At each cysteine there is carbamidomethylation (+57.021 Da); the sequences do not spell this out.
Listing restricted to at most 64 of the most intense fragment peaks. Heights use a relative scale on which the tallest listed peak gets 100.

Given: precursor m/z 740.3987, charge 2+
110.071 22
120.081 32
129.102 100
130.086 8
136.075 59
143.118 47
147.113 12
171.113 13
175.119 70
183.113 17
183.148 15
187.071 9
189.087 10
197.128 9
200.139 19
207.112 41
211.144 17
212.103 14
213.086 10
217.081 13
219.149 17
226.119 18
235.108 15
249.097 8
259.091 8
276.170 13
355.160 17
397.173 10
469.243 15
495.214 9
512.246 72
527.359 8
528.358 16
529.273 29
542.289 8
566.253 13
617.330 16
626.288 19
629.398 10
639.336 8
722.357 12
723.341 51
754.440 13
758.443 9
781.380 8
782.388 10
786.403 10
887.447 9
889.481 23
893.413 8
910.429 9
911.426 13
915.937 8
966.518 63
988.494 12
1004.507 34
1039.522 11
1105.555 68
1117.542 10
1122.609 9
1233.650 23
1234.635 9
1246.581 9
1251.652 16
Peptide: VFKTDMELEVLR
Estimated confidence: very high
Alternatives: nothing close
Modified residues: none | Molecular formula: C66H110N16O20S | Calculated monoisotopic mass: 1478.7803 Da | Precursor error: +1.7 ppm | Share of listed intensity explained: 24% | Cleavages seen: 7 of 11 | From protein: Xaa-Pro dipeptidase (Pepd, Q11136) | Residues: 185-196 | Neutral mass: 1478.783 Da | Residues the ladder does not order: V1-F2, L8-L11
Fragment ions:
175.119	y1
629.398	y5
758.443	y6
889.481	y7
1004.507	y8
1105.555	y9
1233.650	y10
617.330	y10^2
722.357	b6
219.149	a2
120.081	imm. F

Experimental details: Derived from Mus musculus. Peptides were generated by digestion with trypsin. MS/MS on Orbitrap Exploris 480, fragmentation by HCD.